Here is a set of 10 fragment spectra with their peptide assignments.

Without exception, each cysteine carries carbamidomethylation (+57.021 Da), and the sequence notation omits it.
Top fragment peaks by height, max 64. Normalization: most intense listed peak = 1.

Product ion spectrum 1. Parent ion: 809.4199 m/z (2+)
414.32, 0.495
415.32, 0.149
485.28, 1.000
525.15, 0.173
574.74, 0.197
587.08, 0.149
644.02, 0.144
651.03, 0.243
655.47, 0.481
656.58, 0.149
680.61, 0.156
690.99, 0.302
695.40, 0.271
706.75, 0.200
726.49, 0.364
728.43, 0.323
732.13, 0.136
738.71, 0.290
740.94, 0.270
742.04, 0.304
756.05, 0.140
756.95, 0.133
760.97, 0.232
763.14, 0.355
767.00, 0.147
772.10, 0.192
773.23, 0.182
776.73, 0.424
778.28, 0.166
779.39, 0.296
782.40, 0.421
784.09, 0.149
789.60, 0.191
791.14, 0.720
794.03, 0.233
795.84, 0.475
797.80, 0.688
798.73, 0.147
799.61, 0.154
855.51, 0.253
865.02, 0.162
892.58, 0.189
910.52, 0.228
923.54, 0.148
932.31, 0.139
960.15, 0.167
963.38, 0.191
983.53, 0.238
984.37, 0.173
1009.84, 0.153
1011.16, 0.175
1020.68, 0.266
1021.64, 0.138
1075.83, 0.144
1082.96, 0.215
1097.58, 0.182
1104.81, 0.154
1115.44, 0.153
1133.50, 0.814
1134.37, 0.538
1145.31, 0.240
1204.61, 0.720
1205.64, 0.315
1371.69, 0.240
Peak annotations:
414.32 → y4
485.28 → y5 +A
655.47 → y7 +GI
726.49 → y8 +A
855.51 → y9 +E
983.53 → y10 +Q
1371.69 → y13 +DCL
963.38 → b8
1133.50 → b10 +GI
1204.61 → b11 +A
415.32 → y4 13C
656.58 → y7 13C
984.37 → y10 13C
1134.37 → b10 13C
1205.64 → b11 13C
Top candidate: FVDCLQEAGIAPGIK (prob. 0.99)
PTMs: only the fixed ones
Cleavages seen: 7 of 14
Order not shown by the fragments: F1-V2, D3-L5, G9-I10, P12-K15

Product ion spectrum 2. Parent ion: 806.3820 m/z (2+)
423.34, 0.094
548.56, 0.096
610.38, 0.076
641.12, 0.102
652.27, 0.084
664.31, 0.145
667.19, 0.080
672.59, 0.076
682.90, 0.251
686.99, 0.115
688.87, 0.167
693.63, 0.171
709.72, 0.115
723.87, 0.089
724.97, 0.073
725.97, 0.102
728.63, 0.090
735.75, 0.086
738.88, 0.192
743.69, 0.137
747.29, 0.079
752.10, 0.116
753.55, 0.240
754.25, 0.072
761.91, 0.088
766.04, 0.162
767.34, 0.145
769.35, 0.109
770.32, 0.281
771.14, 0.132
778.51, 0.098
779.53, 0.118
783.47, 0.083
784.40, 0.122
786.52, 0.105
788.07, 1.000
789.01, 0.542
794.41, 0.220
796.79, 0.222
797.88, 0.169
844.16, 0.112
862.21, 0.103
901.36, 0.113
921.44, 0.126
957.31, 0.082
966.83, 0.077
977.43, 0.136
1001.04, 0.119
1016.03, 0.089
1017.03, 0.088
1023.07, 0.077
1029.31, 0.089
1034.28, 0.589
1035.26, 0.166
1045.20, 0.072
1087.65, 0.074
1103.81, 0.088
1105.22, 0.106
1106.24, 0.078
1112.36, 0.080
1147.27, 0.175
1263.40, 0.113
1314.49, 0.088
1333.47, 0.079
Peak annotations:
862.21 → y8
977.43 → y9 +D
1034.28 → y10 +G
1147.27 → y11 +L
1333.47 → y13 +SV
667.19 → y13++
788.07 → y7-NH3
789.01 → y7-NH3 13C
Top candidate: FMSVLGDGDLDSDIK (prob. 0.90)
PTMs: none
Cleavages seen: 5 of 14
Order not shown by the fragments: F1-M2, S3-V4, G8-K15

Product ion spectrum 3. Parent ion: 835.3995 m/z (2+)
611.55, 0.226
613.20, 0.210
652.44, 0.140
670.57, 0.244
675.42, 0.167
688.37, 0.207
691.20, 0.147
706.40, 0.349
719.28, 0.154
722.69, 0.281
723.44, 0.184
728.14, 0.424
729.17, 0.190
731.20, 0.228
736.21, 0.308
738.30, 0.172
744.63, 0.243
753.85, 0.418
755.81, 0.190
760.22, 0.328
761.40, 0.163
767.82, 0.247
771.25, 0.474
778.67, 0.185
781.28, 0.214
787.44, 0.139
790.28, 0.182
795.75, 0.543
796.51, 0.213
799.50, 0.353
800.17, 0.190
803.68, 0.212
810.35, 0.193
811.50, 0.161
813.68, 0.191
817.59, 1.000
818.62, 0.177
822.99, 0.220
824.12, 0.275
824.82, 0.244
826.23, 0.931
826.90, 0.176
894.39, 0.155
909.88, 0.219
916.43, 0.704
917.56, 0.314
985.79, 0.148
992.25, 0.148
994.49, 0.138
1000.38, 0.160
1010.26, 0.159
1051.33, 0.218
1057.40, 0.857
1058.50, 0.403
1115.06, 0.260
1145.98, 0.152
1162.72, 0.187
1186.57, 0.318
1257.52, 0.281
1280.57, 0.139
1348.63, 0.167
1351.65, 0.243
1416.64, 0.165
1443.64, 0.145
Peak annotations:
611.55 → y5
1000.38 → y8 +PYE
1057.40 → y9 +G
1186.57 → y10 +E
1257.52 → y11 +A
1443.64 → y13 +GE
613.20 → b6
670.57 → b7 +G
1348.63 → b13
652.44 → b7-H2O
826.23 → parent-H2O++
1058.50 → y9 13C
Top candidate: LLGEAEGPYESAMFR (prob. 0.99)
PTMs: none
Cleavages seen: 7 of 14
Order not shown by the fragments: G3-E4, P8-E10, S11-M13, F14-R15

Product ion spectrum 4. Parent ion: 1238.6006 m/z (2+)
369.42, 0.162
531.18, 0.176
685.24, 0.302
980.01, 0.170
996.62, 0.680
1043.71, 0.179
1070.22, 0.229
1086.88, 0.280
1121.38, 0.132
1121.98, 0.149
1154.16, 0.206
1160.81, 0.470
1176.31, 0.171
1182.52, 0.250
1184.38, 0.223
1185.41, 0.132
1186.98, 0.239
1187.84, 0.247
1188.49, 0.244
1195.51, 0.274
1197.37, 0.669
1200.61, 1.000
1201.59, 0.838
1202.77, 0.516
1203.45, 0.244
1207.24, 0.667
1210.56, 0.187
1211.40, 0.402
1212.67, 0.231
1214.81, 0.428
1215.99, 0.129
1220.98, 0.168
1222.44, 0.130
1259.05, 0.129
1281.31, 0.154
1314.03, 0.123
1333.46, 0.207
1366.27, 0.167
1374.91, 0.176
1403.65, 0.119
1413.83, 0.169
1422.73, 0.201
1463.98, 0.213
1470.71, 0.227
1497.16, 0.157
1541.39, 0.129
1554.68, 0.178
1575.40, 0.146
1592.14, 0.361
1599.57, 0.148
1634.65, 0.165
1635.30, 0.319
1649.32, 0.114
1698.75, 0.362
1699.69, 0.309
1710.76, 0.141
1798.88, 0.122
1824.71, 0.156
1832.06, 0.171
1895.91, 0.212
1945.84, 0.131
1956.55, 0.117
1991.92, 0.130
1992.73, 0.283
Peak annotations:
531.18 → y5
1698.75 → y16
1991.92 → y19 +PPV
996.62 → y19++
1160.81 → y23++
1798.88 → b19
1945.84 → b20 +M(+15.99)
1710.76 → b18-NH3
1699.69 → y16 13C
Top candidate: VGSGPSPPVGFQVAANYVAM(+15.99)DPSGR (prob. 0.90)
PTMs: oxidation on M20
Cleavages seen: 5 of 24
Order not shown by the fragments: V1-G2, S3-S6, P7-V9, G10-A19, D21-R25

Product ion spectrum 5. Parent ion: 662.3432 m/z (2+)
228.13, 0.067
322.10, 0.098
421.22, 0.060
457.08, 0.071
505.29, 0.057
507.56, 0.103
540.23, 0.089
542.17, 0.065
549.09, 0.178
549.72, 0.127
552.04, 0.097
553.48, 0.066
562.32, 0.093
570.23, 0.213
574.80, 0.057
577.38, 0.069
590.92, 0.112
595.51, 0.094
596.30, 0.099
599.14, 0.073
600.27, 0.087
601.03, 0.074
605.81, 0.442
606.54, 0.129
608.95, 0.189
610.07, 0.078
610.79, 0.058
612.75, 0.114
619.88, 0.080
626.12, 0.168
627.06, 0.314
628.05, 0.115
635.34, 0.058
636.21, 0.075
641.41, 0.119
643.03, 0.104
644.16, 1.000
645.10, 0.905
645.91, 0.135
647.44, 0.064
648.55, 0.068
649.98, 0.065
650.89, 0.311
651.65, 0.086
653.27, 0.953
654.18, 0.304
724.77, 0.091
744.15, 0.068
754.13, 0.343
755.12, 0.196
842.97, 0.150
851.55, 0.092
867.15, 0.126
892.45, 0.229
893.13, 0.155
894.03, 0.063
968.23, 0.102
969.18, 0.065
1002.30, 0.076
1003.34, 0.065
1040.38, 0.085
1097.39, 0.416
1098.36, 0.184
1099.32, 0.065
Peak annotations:
322.10 → y2 +FR
754.13 → y6
867.15 → y7 +L
968.23 → y8 +T
1097.39 → y9 +E
549.09 → y9++
605.81 → y10++ +L
457.08 → b4
570.23 → b5 +L
1002.30 → b9
635.34 → y5-H2O
636.21 → y5-NH3
542.17 → a5
755.12 → y6 13C
969.18 → y8 13C
1098.36 → y9 13C
Top candidate: LLETLTDTDFR (prob. 0.99)
PTMs: none
Cleavages seen: 6 of 10
Order not shown by the fragments: T6-D9, F10-R11

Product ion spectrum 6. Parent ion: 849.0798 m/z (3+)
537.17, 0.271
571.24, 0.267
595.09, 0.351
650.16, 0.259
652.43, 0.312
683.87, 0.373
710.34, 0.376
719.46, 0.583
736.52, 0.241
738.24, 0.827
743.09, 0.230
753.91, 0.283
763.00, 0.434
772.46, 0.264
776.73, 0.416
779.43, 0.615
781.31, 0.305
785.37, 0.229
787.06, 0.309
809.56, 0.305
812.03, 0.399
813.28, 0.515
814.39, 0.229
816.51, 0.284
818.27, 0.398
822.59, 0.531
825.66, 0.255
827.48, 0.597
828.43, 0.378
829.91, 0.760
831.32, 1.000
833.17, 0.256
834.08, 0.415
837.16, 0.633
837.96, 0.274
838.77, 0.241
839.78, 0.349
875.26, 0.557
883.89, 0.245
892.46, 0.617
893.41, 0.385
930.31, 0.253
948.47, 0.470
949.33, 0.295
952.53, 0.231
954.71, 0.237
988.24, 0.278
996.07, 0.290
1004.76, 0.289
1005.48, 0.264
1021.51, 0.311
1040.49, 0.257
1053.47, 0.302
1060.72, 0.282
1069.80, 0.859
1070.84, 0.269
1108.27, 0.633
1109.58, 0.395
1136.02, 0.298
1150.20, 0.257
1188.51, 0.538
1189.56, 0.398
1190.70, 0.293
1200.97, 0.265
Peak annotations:
537.17 → y4
650.16 → y5 +I
779.43 → y6 +E
892.46 → y7 +I
1021.51 → y8 +E
683.87 → b12++
719.46 → b13++ +A
763.00 → b14++ +S
827.48 → b15++ +E
883.89 → b16++ +I
948.47 → b17++ +E
1005.48 → b18++ +I
1069.80 → b19++ +E
753.91 → b14-H2O++
996.07 → b18-H2O++
1060.72 → b19-H2O++
893.41 → y7 13C
Top candidate: ELDLTHEIQATDASEIEIENFK (prob. 0.90)
PTMs: none
Cleavages seen: 8 of 21
Order not shown by the fragments: E1-D12, N20-K22

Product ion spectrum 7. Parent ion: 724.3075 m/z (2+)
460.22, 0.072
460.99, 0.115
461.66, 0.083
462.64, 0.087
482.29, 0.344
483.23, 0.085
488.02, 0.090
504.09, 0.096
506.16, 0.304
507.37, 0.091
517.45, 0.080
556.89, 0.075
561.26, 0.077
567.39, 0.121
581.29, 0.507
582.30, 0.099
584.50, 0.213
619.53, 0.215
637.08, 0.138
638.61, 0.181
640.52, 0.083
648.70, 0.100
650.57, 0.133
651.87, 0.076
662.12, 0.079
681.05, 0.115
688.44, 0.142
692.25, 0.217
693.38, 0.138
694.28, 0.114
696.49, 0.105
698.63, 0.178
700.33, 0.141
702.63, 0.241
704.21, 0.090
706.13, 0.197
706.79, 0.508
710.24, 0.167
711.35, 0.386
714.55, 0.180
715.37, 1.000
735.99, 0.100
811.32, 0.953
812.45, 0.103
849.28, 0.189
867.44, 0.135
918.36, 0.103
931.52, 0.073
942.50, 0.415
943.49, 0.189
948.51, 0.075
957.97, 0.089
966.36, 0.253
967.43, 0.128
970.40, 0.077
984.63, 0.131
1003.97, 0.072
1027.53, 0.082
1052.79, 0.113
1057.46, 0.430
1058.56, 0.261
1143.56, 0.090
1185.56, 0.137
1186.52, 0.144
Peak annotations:
482.29 → y4
581.29 → y5 +V
710.24 → y6 +E
811.32 → y7 +T
942.50 → y8 +M
1057.46 → y9 +D
1185.56 → y11 +GA
506.16 → b5
867.44 → b8 +MTE
966.36 → b9 +V
849.28 → b8-H2O
948.51 → b9-H2O
715.37 → parent-H2O++
483.23 → y4 13C
582.30 → y5 13C
812.45 → y7 13C
943.49 → y8 13C
967.43 → b9 13C
1058.56 → y9 13C
Top candidate: FDGADMTEVTM(+15.99)SK (prob. 0.99)
PTMs: oxidation on M11
Cleavages seen: 7 of 12
Order not shown by the fragments: F1-D2, G3-A4, T10-K13

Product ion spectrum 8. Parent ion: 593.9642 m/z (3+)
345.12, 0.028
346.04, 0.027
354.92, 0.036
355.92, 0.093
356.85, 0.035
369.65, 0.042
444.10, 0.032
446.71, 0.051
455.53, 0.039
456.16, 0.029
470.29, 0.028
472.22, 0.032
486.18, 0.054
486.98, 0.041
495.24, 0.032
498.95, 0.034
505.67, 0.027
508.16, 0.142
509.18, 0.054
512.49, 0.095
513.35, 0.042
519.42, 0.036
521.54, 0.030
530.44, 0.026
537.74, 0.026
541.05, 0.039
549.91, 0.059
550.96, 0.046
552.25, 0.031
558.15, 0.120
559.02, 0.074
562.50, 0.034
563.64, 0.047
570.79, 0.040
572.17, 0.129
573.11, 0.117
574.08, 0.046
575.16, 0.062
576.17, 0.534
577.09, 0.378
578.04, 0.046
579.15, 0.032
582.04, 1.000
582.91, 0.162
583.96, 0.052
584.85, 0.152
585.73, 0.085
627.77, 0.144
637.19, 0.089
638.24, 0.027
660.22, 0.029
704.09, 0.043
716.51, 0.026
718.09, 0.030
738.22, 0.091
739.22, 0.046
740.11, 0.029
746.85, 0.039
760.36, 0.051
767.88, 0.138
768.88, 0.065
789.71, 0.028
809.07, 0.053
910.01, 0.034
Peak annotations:
345.12 → y3 +GIR
508.16 → y4 +Y
637.19 → y5 +E
738.22 → y6 +T
444.10 → b4
572.17 → b11++
767.88 → y14-H2O++
627.77 → b12-H2O++
512.49 → y9++ or b10-H2O++
509.18 → y4 13C
638.24 → y5 13C
Top candidate: LNTDESPLTATEYGIR (prob. 0.99)
PTMs: none
Cleavages seen: 5 of 15
Order not shown by the fragments: L1-D4, E5-A10, G14-R16

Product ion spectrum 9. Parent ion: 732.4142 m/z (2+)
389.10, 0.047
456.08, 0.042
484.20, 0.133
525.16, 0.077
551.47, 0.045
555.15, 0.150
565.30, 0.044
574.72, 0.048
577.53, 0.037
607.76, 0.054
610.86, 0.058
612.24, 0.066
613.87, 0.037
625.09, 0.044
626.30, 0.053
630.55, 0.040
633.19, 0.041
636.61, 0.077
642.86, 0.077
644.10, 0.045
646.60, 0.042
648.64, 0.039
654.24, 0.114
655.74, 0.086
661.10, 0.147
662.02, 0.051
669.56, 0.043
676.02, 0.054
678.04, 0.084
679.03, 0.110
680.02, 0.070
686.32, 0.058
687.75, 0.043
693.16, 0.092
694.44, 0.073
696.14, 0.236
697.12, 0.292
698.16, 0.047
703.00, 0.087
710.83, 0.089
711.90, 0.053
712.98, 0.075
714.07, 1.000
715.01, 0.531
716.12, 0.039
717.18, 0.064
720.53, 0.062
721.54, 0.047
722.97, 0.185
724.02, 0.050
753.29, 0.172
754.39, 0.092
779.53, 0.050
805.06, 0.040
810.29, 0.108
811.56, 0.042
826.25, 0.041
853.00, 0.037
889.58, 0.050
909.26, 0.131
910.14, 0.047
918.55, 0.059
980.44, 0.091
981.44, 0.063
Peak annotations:
484.20 → y4
555.15 → y5 +A
654.24 → y6 +V
753.29 → y7 +V
525.16 → b5
810.29 → b8 +SVV
909.26 → b9 +V
980.44 → b10 +A
693.16 → b7-H2O
754.39 → y7 13C
910.14 → b9 13C
981.44 → b10 13C
Top candidate: (-17.03)-QEGNLSVVVAPVLR (prob. 0.90)
PTMs: cyclisation to pyroglutamate on the N-terminus
Cleavages seen: 5 of 13
Order not shown by the fragments: Q1-L5, S6-V7, P11-R14

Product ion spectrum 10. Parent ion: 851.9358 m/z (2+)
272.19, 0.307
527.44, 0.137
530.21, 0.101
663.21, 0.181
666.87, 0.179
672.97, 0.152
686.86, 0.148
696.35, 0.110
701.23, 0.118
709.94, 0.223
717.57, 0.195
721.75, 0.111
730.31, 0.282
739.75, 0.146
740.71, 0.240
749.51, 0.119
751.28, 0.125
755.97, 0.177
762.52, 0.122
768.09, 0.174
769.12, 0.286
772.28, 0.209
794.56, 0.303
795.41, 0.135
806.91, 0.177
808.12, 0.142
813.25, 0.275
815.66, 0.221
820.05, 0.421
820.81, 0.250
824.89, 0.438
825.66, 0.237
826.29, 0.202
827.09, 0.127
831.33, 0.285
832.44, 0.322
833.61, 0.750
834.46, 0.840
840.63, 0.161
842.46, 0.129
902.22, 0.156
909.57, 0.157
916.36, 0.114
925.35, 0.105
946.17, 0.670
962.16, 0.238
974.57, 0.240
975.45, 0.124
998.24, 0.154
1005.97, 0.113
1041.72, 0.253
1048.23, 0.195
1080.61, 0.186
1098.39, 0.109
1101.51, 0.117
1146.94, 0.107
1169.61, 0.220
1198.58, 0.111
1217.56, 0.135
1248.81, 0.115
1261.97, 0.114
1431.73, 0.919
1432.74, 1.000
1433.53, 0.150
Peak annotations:
272.19 → y2 +PR
794.56 → y6
1101.51 → y9 +GLH
909.57 → b8
1431.73 → b12
795.41 → y6 13C
1432.74 → b12 13C
Top candidate: IFVIEGLHPM(+15.99)YDPR (prob. 0.90)
PTMs: oxidation on M10
Cleavages seen: 3 of 13
Order not shown by the fragments: I1-E5, G6-H8, P9-D12, P13-R14

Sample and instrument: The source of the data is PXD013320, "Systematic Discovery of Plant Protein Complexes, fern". The origin of the sample is Ceratopteris richardii. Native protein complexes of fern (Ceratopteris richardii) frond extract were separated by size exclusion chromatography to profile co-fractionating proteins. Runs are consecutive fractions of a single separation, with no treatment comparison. Protein cleavage by trypsin. Mass spectrometer used: Orbitrap Fusion. The fragment scans are low resolution (about ±0.5 m/z).